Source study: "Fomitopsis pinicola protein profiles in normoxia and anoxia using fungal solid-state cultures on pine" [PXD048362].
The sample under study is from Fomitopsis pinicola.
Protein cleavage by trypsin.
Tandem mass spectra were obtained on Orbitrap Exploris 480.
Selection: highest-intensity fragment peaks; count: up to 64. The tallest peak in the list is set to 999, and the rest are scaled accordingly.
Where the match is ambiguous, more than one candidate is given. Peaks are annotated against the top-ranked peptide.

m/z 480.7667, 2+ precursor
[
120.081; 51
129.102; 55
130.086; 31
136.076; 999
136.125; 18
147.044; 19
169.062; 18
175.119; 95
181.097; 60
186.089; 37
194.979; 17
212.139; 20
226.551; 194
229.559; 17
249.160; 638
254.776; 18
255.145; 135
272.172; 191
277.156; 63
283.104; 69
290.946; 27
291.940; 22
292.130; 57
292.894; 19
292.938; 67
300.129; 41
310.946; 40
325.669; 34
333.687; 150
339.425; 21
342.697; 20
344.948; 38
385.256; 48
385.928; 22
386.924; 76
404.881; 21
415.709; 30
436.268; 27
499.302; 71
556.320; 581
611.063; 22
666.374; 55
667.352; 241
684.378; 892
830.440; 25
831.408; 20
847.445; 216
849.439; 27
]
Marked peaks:
136.08 → Imm-Y
684.38 → y6
249.16 → a2
556.32 → y5
667.35 → y6-NH3
847.45 → y7
272.17 → y2
255.15 → y2-NH3
175.12 → y1
499.30 → y4
277.16 → b2
292.13 → internal-YQ
385.26 → y3
300.13 → internal-QGN
186.09 → internal-QG
415.71 → y7-NH3++
342.70 → y6++
Candidate peptides:
1. LYQGNLPR [very high, 99%]
Formula: C43H69N13O12
Theoretical neutral mass: 959.5189 Da
Precursor error: -0.0 ppm
Matched intensity: 77%
Measured neutral mass: 959.519 Da